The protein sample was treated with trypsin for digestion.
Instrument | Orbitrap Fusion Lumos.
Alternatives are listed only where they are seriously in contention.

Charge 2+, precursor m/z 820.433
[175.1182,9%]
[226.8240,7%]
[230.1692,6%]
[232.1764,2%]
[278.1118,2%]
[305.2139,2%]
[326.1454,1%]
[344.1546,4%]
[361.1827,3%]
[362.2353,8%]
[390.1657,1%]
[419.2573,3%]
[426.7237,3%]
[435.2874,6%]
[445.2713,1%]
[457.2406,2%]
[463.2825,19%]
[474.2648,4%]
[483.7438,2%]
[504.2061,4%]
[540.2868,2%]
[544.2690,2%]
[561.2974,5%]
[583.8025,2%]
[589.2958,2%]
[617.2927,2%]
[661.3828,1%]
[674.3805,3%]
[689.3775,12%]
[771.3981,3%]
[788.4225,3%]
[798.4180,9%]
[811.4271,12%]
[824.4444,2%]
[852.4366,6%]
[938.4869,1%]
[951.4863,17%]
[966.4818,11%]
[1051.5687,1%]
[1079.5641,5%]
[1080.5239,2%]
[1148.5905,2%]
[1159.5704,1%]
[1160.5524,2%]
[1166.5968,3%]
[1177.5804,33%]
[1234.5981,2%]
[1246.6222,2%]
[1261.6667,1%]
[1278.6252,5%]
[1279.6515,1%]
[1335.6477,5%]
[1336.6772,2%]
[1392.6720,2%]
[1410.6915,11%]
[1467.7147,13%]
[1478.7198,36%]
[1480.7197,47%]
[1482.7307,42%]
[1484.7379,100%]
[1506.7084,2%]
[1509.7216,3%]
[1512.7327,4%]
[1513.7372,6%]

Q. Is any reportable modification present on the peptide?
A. Yes, specifically a TMTpro tag on the N-terminus.

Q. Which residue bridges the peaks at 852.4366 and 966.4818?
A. Observed difference: 114.0452. Matching residue: asparagine (N). Residue mass: 114.0429.

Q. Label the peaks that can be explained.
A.
m/z 1177.5804: y10
m/z 463.2825: b2
m/z 951.4863: y8
m/z 811.4271: p-H2O(2+)
m/z 689.3775: b4
m/z 966.4818: b6
m/z 175.1182: y1
m/z 362.2353: b1
m/z 435.2874: a2
m/z 852.4366: b5
m/z 1278.6252: y11
m/z 1079.5641: b7
m/z 561.2974: y5
m/z 344.1546: y3-NH3
m/z 504.2061: internal PEYN
m/z 474.2648: y4
m/z 788.4225: y7
m/z 1166.5968: b8
m/z 361.1827: y3
m/z 674.3805: y6
m/z 771.3981: y7-NH3
m/z 457.2406: y4-NH3
m/z 305.2139: cleaved tag
m/z 617.2927: internal PEYNI
m/z 1148.5905: b8-H2O
m/z 1080.5239: y9
m/z 1160.5524: y10-NH3
m/z 589.2958: y10(2+)
m/z 544.2690: y5-NH3
m/z 824.4444: a5
m/z 661.3828: a4
m/z 1261.6667: b9-H2O
m/z 938.4869: a6
m/z 1159.5704: y10-H2O
m/z 390.1657: internal PEY
m/z 1051.5687: a7
m/z 445.2713: b2-H2O

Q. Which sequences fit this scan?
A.
  [TMTpro]-GTPEYNISLGER (confidence 99%)

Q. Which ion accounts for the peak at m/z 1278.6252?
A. The peak at m/z 1278.6252 is the ion y11, which here means the last 11 residues (TPEYNISLGER), charge 1+.

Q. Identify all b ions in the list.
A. b1, b2, b4, b5, b6, b7 and b8.